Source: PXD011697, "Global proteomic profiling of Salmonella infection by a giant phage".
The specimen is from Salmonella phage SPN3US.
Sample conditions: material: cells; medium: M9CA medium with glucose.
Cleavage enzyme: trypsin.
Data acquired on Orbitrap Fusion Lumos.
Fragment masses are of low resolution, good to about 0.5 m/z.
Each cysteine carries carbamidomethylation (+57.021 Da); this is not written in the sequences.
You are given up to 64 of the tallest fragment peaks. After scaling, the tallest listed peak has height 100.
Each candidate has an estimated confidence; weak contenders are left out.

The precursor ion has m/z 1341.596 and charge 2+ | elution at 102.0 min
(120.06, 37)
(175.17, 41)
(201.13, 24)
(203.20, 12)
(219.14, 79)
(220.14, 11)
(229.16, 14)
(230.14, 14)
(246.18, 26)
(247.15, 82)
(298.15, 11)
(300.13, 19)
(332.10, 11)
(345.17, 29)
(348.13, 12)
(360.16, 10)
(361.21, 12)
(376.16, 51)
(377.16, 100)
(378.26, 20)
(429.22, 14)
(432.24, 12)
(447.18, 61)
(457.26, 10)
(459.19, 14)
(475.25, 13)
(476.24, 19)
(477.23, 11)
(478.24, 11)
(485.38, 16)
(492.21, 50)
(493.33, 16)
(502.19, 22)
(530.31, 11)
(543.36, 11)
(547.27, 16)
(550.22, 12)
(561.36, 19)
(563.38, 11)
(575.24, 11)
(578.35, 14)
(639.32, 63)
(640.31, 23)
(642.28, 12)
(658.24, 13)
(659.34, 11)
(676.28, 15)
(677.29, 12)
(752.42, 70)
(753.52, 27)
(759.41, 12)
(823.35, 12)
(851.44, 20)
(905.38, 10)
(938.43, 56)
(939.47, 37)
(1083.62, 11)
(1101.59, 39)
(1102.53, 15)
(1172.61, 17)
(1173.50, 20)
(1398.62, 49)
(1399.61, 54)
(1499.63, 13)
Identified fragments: 175.17 (y1), 246.18 (y2), 377.16 (y3), 492.21 (y4), 639.32 (y5), 752.42 (y6), 851.44 (y7), 938.43 (y8), 1101.59 (y9), 1172.61 (y10), 1398.62 (y12), 1499.63 (y13), 247.15 (b2), 376.16 (b3), 447.18 (b4), 578.35 (b5), 360.16 (y3-NH3), 475.25 (y4-NH3), 230.14 (b2-NH3), 429.22 (b4-H2O), 905.38 (b8-NH3), 219.14 (a2), 348.13 (a3), 550.22 (a5), 229.16 (b2-H2O or y2-NH3), 378.26 (y3 M+1), 493.33 (y4 M+1), 640.31 (y5 M+1), 753.52 (y6 M+1), 939.47 (y8 M+1), 1102.53 (y9 M+1)
Plausible peptides:
1. FVEAMNDDFNTPEAYSVLFDMAR - very high, 99%
PTMs: none | Chemical formula: C119H172N28O39S2 | Share of listed intensity explained: 67% | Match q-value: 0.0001